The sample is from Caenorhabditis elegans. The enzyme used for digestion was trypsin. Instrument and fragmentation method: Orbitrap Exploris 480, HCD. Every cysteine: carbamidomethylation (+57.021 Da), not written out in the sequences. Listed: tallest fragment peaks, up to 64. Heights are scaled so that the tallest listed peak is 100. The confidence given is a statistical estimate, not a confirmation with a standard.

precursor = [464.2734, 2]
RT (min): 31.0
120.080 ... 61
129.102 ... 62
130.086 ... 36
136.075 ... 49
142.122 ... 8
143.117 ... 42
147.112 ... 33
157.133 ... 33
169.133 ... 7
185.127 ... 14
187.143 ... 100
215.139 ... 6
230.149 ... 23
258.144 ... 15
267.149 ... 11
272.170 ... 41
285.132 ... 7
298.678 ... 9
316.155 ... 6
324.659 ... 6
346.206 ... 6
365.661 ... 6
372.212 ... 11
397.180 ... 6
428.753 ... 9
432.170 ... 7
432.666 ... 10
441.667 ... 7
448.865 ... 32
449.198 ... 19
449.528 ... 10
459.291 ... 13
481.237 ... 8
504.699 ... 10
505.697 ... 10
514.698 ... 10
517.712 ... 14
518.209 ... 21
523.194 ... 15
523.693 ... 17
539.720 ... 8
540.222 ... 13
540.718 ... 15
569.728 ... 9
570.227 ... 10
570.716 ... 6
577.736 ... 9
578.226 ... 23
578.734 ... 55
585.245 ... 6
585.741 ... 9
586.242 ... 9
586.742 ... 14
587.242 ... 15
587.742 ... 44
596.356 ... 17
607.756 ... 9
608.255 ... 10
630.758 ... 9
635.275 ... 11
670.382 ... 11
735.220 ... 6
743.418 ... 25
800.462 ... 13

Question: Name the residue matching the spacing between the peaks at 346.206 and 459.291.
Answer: The gap equals 113.085 and corresponds to leucine or isoleucine (L/I), which has a residue mass of 113.084.

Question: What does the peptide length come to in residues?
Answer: A total of 9 residues.

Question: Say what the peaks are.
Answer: y1 (147.112); y4 (346.206); y5 (459.291); y5++ (230.149); y6 (596.356); y6++ (298.678); y7 (743.418); y7++ (372.212); y8++ (428.753); b2 (185.127); y1-H2O (129.102); y1-NH3 (130.086); y3-NH3 (258.144); a2 (157.133); imm. F (120.080)

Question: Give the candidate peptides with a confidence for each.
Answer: ALFHLAGAK
Estimated confidence: very high, 99%